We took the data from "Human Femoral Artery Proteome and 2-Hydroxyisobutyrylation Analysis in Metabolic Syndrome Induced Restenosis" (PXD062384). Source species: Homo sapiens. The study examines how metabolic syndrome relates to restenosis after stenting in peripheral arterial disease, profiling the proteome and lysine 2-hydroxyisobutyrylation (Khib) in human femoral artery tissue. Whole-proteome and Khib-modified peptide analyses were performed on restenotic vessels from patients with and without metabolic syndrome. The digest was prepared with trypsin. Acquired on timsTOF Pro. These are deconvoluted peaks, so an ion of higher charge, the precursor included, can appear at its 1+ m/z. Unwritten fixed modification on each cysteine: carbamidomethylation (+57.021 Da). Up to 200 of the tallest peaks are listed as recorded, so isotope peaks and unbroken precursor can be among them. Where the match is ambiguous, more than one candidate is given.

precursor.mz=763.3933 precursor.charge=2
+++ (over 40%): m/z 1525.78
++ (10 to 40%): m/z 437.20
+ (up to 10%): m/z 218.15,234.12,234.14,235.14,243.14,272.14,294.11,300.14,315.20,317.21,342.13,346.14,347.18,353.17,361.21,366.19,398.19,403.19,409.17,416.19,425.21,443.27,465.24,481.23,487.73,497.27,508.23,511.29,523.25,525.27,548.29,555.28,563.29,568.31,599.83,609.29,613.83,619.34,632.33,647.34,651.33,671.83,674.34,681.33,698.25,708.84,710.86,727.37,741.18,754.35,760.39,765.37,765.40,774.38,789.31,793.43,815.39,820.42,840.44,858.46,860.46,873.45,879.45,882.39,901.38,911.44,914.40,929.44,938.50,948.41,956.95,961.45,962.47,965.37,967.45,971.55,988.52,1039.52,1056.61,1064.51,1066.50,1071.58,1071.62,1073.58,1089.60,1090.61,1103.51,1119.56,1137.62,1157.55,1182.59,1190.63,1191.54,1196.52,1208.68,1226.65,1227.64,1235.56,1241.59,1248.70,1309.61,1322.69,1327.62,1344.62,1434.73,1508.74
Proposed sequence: not identified
Measured neutral mass: 1524.772 Da